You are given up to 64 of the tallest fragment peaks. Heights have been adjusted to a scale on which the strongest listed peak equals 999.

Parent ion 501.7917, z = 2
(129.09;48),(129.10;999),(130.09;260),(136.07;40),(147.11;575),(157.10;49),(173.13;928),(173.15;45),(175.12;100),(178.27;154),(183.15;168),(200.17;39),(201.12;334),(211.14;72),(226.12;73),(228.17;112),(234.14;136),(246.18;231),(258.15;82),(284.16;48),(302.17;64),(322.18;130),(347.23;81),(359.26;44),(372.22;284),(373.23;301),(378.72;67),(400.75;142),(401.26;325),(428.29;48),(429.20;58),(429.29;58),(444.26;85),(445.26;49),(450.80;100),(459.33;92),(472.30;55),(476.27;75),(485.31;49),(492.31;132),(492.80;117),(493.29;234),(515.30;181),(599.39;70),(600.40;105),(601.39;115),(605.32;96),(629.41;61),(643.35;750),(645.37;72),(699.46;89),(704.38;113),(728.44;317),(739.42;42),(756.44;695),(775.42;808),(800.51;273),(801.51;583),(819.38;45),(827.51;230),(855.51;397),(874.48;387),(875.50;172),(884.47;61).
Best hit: KVAVEELSK, probability 90%
Modified residues: none; Chemical formula: C44H79N11O15; Error: -6.8 ppm; Intensity explained: 32%; Bonds covered: 8 of 8; Protein: Ribosyldihydronicotinamide dehydrogenase [quinone] (Nqo2, Q9JI75); Precursor neutral mass: 1001.569 Da; Order taken from the database: none
What each peak is:
129.10,y1-H2O+
130.09,y1-NH3+
147.11,y1+
200.17,a2+
211.14,b2-NH3+
228.17,b2+
234.14,y2+
347.23,y3+
429.20,int AVEE
476.27,y4+
493.29,precursor-NH3++
605.32,y5+
704.38,y6+
775.42,y7+
874.48,y8+
Probable second peptide in the scan: RSTVAQLVK, charge 2, m/z 501.31; its peaks: y2+ 246.18, y3+ 359.26, b4+ 444.26, b5+ 515.30, b6+ 643.35, b7+ 756.44, b8+ 855.51

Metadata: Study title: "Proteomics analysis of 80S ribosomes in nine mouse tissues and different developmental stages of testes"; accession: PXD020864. Organism of origin: Mus musculus. The digestion used trypsin. Acquired on Orbitrap Fusion Lumos with HCD.